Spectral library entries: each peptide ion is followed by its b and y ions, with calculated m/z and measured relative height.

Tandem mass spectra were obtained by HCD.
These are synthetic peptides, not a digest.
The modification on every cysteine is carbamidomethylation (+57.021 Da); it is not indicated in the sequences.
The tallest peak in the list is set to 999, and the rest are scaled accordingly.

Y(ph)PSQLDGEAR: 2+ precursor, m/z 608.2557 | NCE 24
- 175.119 [140] <y1>
- 246.156 [280] <y2>
- 341.090 [470] <b2>
- 428.122 [190] <b3>
- 432.220 [370] <y4>
- 438.215 [440] <y8 2+>
- 486.741 [909] <y9 2+>
- 547.247 [490] <y5>
- 556.180 [310] <b4>
- 660.331 [999] <y6>
- 669.264 [260] <b5>
- 784.291 [200] <b6>
- 788.390 [290] <y7>
- 875.422 [629] <y8>
- 970.355 [180] <b8>
- 1041.392 [60] <b9>

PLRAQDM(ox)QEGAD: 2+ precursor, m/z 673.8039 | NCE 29
- 134.045 [180] <y1>
- 205.082 [190] <y2>
- 262.103 [150] <y3>
- 367.245 [270] <b3>
- 391.146 [190] <y4>
- 414.705 [150] <b7 2+>
- 478.735 [420] <b8 2+>
- 543.256 [699] <b9 2+>
- 566.341 [310] <b5>
- 571.767 [999] <b10 2+>
- 607.285 [490] <b11 2+>
- 681.368 [350] <b6>
- 828.403 [400] <b7>
- 956.462 [160] <b8>
- 1085.504 [190] <b9>
- 1142.526 [130] <b10>

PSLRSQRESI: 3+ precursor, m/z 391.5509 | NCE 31
- 132.102 [30] <y1>
- 185.092 [20] <b2>
- 219.134 [30] <y2>
- 413.238 [20] <b7 2+>
- 438.238 [160] <y7 2+>
- 477.759 [10] <b8 2+>
- 494.780 [110] <y8 2+>
- 504.278 [20] <y4>
- 538.296 [999] <y9 2+>
- 632.336 [20] <y5>
- 719.368 [80] <y6>

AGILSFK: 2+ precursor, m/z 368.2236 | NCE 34
- 129.066 [160] <b2>
- 147.113 [529] <y1>
- 242.150 [90] <b3>
- 294.181 [669] <y2>
- 304.194 [20] <y5 2+>
- 381.213 [919] <y3>
- 494.297 [999] <y4>
- 607.381 [170] <y5>
- 664.403 [529] <y6>

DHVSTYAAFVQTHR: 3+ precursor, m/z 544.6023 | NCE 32
- 175.119 [649] <y1>
- 207.116 [30] <y3 2+>
- 253.093 [589] <b2>
- 271.146 [60] <y4 2+>
- 312.178 [110] <y2>
- 320.680 [150] <y5 2+>
- 352.162 [260] <b3>
- 387.674 [100] <b7 2+>
- 394.214 [170] <y6 2+>
- 413.226 [350] <y3>
- 423.193 [90] <b8 2+>
- 429.733 [70] <y7 2+>
- 439.194 [50] <b4>
- 540.241 [120] <b5>
- 541.284 [999] <y4>
- 546.783 [40] <y9 2+>
- 597.307 [40] <y10 2+>
- 640.353 [699] <y5>
- 640.823 [90] <y11 2+>
- 690.357 [90] <y12 2+>
- 703.305 [150] <b6>
- 774.342 [350] <b7>
- 787.421 [390] <y6>
- 845.379 [440] <b8>
- 858.458 [240] <y7>
- 929.495 [110] <y8>
- 992.447 [60] <b9>

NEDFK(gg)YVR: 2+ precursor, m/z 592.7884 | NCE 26
- 175.119 [230] <y1>
- 244.093 [290] <b2>
- 274.187 [110] <y2>
- 359.120 [120] <b3>
- 413.732 [90] <y5 2+>
- 437.251 [380] <y3>
- 471.246 [80] <y6 2+>
- 535.767 [549] <y7 2+>
- 679.389 [300] <y4>
- 748.326 [60] <b5>
- 826.457 [260] <y5>
- 941.484 [999] <y6>
- 1010.458 [110] <b7>
- 1070.526 [150] <y7>

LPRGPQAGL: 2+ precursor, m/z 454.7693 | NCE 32
- 132.102 [749] <y1>
- 189.123 [849] <y2>
- 211.144 [30] <b2>
- 260.160 [150] <y3>
- 261.163 [30] <b5 2+>
- 325.193 [130] <b6 2+>
- 360.711 [60] <b7 2+>
- 367.245 [130] <b3>
- 389.222 [50] <b8 2+>
- 398.227 [180] <y8 2+>
- 424.267 [80] <b4>
- 521.319 [70] <b5>
- 542.293 [30] <y6>
- 649.378 [999] <b6>
- 698.394 [220] <y7>
- 720.415 [569] <b7>
- 777.437 [759] <b8>
- 795.447 [979] <y8>